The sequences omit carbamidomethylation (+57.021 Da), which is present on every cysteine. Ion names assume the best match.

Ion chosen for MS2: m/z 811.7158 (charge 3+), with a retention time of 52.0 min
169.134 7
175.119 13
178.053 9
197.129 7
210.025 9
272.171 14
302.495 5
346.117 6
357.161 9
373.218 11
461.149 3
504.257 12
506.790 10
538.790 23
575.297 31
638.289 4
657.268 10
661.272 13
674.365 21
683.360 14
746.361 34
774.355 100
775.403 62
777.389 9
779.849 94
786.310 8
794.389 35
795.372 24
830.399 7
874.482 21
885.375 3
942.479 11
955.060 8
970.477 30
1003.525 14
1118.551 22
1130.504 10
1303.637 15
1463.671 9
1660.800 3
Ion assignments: 774.36 = b6; 746.36 = a6; 575.30 = y5; 970.48 = b8; 1118.55 = y10; 874.48 = y8; 674.37 = y6; 1303.64 = y12; 272.17 = y2; 1003.53 = y9; 661.27 = b5; 175.12 = y1; 504.26 = y4; 373.22 = y3; 942.48 = a8; 1130.50 = b9; 657.27 = internal-PVCGQD; 1463.67 = y13; 357.16 = internal-PVC; 169.13 = internal-PV-CO; 197.13 = internal-PV; 830.40 = y15^2; 346.12 = internal-CGQ
Putative peptide: RQECSIPVCGQDQ(+0.98)VTVAMTPR 99%
Monoisotopic mass: 2432.1247 Da | Precursor mass error: +0.4 ppm | Protein: Prothrombin (F2, P00734) | Organism: Homo sapiens | Measured neutral mass: 2432.126 Da | Order not shown by the fragments: R1-S5, P7-V8, G10-Q11, V14-T15

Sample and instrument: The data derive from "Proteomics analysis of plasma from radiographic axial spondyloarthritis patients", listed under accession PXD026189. The sample was taken from Homo sapiens. Protease used: trypsin. Source instrument: Q Exactive HF.